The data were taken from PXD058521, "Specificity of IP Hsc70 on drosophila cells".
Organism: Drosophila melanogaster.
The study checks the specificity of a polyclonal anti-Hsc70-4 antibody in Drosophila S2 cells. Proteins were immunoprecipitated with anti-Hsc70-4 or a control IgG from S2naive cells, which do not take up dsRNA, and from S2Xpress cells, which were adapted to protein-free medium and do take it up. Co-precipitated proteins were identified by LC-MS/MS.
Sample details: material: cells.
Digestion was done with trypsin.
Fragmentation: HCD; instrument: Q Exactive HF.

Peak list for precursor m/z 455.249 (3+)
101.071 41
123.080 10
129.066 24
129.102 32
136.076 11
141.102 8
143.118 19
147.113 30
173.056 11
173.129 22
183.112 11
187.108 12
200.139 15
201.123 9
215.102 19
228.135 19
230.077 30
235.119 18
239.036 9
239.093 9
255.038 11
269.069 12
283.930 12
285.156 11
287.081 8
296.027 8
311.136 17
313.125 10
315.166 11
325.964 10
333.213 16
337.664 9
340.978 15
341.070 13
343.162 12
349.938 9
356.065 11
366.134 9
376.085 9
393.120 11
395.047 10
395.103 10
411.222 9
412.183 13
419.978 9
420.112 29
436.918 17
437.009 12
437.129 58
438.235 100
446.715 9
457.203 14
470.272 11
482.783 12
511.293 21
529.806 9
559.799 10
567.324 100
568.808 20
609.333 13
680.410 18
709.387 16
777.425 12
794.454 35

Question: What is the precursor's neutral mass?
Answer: Neutral mass = 3 × (m/z − 1.00728) = 1362.725 Da.

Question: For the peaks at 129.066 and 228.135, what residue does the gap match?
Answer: Delta = 99.069; match: valine (V) (residue mass 99.068).

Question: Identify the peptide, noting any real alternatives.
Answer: GAVDGGLNIPHSVK - near certain, 99%

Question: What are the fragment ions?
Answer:
y1 +K 147.11
y3 +SV 333.21
y4 +H 470.27
y5 +P 567.32
y6 +I 680.41
y7 +N 794.45
y9++ +GL 482.78
y10++ +G 511.29
y11++ +D 568.81
b2 +GA 129.07
b3 +V 228.14
b4 +D 343.16
b6 +GG 457.20
y1-H2O 129.10
y7-NH3 777.43
y11-H2O++ 559.80
y12-H2O++ 609.33
a2 101.07
a3 200.14
a4 315.17
internal DGG 230.08
internal GLN 285.16

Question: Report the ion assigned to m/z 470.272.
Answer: The ion y4 gives the peak at m/z 470.272; it corresponds to the last 4 residues (HSVK), charge 1+.

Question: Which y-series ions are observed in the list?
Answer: y1, y3, y4, y5, y6, y7, y9, y10 and y11.

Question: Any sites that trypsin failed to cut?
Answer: The peptide contains none.

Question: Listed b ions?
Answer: b2, b3, b4 and b6.